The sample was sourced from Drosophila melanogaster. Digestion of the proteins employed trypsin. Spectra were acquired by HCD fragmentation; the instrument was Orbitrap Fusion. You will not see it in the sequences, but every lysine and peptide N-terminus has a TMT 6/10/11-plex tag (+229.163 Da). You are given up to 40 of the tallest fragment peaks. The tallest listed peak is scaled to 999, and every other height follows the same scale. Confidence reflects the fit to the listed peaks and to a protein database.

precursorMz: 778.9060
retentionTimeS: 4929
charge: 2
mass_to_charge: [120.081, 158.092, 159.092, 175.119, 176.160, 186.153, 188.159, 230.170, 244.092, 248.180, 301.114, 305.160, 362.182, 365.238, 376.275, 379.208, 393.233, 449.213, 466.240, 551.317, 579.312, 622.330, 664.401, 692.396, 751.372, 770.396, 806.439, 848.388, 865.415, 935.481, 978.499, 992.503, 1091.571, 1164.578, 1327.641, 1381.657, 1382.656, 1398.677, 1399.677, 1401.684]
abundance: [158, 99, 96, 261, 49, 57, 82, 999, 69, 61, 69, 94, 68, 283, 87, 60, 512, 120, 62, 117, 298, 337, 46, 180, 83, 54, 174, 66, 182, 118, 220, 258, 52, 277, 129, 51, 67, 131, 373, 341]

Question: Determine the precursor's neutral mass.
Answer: It comes to 1555.797 Da, via (m/z − 1.00728) × 2.

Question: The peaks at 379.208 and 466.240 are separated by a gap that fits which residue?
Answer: The observed gap, 87.032, agrees with the residue mass of serine (S), 87.032.

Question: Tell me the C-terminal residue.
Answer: R, that is, arginine.

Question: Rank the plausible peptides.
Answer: YWLNEGVSGFR
P(correct): 99%

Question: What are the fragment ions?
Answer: y1 175.119, y3 379.208, y4 466.240, y6 622.330, y7 751.372, y8 865.415, y9 978.499, y10 1164.578, b1 393.233, b2 579.312, b3 692.396, b4 806.439, b5 935.481, b6 992.503, b7 1091.571, y1-NH3 158.092, y2-NH3 305.160, y3-NH3 362.182, y4-NH3 449.213, y8-NH3 848.388, a1 365.238, a2 551.317, a3 664.401, precursor-NH3^2 770.396, internal-NE 244.092, internal-NEG 301.114, immonium F 120.081, immonium W 159.092, whole tag 230.170

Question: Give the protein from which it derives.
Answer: alpha-glucosidase (CG8690-RA, E0R939), residues 229 to 239 (not unique: other genes encoding it, 1).

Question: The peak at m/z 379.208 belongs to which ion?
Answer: m/z 379.208, ion y3, the last 3 residues (GFR), charge 1+.

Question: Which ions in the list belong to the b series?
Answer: b1, b2, b3, b4, b5, b6 and b7.

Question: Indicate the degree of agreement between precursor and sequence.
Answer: The mass error is -0.8 ppm, as the calculated m/z is 778.9066.